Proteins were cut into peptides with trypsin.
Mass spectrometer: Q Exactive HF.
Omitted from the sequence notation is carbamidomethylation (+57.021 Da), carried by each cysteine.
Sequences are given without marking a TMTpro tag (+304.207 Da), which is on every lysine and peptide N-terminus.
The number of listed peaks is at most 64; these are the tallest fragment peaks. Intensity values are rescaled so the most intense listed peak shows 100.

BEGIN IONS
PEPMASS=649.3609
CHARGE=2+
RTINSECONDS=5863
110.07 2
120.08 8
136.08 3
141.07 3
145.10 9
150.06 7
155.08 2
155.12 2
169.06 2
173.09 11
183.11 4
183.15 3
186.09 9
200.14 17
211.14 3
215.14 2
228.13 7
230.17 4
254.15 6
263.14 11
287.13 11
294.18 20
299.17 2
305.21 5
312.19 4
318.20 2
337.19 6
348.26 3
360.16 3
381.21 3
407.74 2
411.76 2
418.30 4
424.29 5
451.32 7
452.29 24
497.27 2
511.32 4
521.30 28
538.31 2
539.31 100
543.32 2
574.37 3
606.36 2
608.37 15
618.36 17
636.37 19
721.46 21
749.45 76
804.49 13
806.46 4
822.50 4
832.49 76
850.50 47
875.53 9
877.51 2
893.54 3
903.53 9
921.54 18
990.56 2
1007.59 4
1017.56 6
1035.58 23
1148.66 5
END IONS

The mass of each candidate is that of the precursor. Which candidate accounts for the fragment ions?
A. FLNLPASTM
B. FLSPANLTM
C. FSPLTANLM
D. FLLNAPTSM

It is C, FSPLTANLM. The matched b and y ions number 3 for A, 4 for B, 10 for C and 3 for D.

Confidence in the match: near certain, 99%
Fragment annotation: 539.31: b2; 832.49: b5-H2O; 749.45: b4; 850.50: b5; 521.30: b2-H2O; 452.29: b1; 1035.58: b7; 721.46: a4; 294.18: int(PLT-H2O); 636.37: b3; 921.54: b6; 618.36: b3-H2O; 200.14: int(NL-CO); 608.37: a3; 173.09: int(TA); 263.14: y2; 287.13: int(TAN); 903.53: b6-H2O; 186.09: int(AN); 145.10: int(TA-CO); 120.08: imm(F); 228.13: int(NL); 150.06: y1; 1017.56: b7-H2O; 305.21: whole tag; 424.29: a1; 1148.66: b8; 822.50: a5; 511.32: a2; 1007.59: a7; 312.19: int(PLT); 893.54: a6; 183.15: int(PL-CO); 211.14: int(PL); 360.16: y3-NH3; 299.17: int(ANL); 497.27: int(PLTAN); 155.08: int(TA-H2O); 215.14: int(LT)